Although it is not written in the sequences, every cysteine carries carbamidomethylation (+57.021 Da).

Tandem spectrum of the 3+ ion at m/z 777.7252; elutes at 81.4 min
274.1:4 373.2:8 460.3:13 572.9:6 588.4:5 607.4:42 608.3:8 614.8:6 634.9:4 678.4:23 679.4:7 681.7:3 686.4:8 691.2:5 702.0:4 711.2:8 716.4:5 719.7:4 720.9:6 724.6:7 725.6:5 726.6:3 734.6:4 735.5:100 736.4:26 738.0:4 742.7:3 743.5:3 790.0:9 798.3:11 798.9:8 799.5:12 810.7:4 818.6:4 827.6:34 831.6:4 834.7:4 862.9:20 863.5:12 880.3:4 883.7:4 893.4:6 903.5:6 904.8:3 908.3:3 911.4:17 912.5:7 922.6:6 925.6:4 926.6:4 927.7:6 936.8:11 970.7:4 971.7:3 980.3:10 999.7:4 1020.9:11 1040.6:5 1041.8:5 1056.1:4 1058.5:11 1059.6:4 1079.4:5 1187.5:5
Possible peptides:
  FTEEYQLFEE[-18.0106]LGKGAFSVVR (80%)
  FTEEYQLFE[-18.0106]ELGKGAFSVVR (5%)
The site of the modification is ambiguous.
Interpreted peaks for the leading candidate: 274.1 y2+ +VR, 373.2 y3+ +V, 460.3 y4+ +S, 607.4 y5+ +F, 678.4 y6+ +A, 735.5 y7+ +G, 863.5 y8+ +K, 572.9 y11++ +E[-18.0106]LG, 831.6 y15++, 798.3 b6+, 911.4 b7+ +L, 1058.5 b8+ +F, 1187.5 b9+ +E, 798.9 b13++, 827.6 b14++ +G, 862.9 b15++ +A, 936.8 b16++ +F, 980.3 b17++ +S, 903.5 y9-NH3+, 893.4 b7-H2O+, 790.0 b13-H2O++, 1020.9 b18-H2O++ or b18-NH3++, 608.3 y5+ M+1, 679.4 y6+ M+1, 736.4 y7+ M+1, 912.5 b7+ M+1, 1059.6 b8+ M+1

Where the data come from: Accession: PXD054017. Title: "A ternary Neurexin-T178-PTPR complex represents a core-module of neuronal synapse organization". The study covers Mus musculus and Rattus norvegicus. The sample: material: brain membrane fraction; treatment: affinity purification with anti-GBRA1; method: Orbitrap Elite, CID top10. The proteins were cleaved with trypsin. Fragments were measured at unit resolution, so match them within 0.5 m/z.